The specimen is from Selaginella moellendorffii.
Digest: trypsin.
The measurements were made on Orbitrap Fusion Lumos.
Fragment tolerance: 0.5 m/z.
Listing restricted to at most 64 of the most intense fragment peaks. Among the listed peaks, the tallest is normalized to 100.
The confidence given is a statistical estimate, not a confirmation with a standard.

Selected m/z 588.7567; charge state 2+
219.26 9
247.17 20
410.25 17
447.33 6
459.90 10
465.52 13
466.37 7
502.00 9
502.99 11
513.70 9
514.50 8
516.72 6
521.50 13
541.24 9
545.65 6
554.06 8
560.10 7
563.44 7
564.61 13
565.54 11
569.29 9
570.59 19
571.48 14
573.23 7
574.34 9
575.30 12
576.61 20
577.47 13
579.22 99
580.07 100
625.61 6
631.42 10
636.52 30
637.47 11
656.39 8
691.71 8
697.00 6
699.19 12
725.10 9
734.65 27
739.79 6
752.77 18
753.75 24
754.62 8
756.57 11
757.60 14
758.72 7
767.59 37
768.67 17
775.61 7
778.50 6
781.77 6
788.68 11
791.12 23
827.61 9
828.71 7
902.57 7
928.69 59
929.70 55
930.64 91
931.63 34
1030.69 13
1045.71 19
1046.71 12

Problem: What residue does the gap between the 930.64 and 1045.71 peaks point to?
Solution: The residue matching the gap of 115.07 is aspartate (D), residue mass 115.03.

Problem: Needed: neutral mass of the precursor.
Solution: Result 1175.499 Da; calc: (m/z − 1.00728) × 2.

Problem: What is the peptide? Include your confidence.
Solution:
1) MDYMDFVQK - confident, 99%

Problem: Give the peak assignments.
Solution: p-H2O^2+ (580.07) | y7 (930.64) | y6 (767.59) | y7 13C (931.63) | y5 (636.52) | b2 (247.17) | y8 (1045.71) | b3 (410.25) | y6 13C (768.67) | b8 (1030.69) | y4 (521.50) | y8 13C (1046.71) | y5 13C (637.47) | b4 (541.24) | a2 (219.26) | b5 (656.39) | b7 (902.57)